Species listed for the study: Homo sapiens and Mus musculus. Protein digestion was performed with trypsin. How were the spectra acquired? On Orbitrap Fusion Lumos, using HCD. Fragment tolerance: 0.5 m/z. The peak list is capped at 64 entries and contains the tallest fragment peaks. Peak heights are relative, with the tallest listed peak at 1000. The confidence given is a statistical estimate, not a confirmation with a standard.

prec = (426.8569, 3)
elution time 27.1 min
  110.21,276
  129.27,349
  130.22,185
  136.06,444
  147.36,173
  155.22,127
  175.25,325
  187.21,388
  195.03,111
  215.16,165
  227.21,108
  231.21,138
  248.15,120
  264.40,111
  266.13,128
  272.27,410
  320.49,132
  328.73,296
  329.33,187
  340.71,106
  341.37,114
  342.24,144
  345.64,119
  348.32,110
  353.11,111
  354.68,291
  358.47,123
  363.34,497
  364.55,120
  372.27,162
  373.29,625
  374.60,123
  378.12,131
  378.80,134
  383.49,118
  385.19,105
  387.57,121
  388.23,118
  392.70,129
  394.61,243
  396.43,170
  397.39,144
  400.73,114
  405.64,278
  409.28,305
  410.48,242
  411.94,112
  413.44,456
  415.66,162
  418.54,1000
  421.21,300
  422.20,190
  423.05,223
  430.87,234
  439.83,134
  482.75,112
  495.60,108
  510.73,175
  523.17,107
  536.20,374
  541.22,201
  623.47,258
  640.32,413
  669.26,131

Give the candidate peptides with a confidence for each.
{"KHC(+57.02)DDSYTPR": "almost certain"}

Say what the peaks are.
* 110.21 = imm H
* 136.06 = imm Y
* 175.25 = y1
* 187.21 = y3(2+)
* 266.13 = b2
* 272.27 = y2
* 328.73 = b5(2+)
* 372.27 = b6(2+)
* 373.29 = y3
* 409.28 = b3-NH3
* 421.21 = p-H2O(3+)
* 536.20 = y4
* 541.22 = b4
* 623.47 = y5

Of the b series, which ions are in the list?
b2, b4, b5 and b6.